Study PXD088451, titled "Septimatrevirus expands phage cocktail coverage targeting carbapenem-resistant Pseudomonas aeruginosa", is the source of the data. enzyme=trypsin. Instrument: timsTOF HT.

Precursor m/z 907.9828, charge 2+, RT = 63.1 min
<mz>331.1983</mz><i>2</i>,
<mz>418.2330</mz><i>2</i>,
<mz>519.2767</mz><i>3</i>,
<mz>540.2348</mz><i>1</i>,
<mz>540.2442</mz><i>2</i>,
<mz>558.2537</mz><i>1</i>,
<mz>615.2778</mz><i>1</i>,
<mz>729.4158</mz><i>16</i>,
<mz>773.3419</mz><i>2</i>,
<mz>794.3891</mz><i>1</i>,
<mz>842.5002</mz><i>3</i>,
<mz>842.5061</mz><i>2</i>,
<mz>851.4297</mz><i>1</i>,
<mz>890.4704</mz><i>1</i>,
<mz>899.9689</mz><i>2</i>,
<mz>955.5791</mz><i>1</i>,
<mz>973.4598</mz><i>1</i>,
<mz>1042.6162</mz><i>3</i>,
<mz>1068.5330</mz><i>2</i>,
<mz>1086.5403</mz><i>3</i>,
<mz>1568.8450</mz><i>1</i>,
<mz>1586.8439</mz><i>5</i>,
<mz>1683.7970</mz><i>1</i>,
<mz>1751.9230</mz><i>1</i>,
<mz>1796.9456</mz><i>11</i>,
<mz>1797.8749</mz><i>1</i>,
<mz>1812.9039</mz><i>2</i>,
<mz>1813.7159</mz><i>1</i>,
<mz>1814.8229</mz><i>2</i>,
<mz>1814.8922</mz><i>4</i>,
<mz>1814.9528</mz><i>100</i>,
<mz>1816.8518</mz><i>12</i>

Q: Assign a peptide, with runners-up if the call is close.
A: LDGGGGTGGTSILPITSPSK, probability 0.99

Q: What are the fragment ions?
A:
| m/z | ion |
|---|---|
| 1814.9528 | precursor |
| 729.4158 | y7 |
| 1586.8439 | y18 |
| 519.2767 | y5 |
| 842.5002 | y8 |
| 1086.5403 | b13 |
| 1042.6162 | y10 |
| 1068.5330 | b13-H2O |
| 540.2442 | b7-H2O |
| 773.3419 | b10 |
| 331.1983 | y3 |
| 418.2330 | y4 |
| 1568.8450 | y18-H2O |
| 955.5791 | y9 |
| 851.4297 | y19++ |
| 973.4598 | b12 |
| 615.2778 | b8 |
| 558.2537 | b7 |

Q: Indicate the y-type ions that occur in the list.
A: y3, y4, y5, y7, y8, y9, y10, y18 and y19.

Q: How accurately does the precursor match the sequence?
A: We calculate m/z 907.9784, so the error is +4.9 ppm.

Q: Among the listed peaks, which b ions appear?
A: b7, b8, b10, b12 and b13.

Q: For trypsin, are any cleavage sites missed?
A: None present.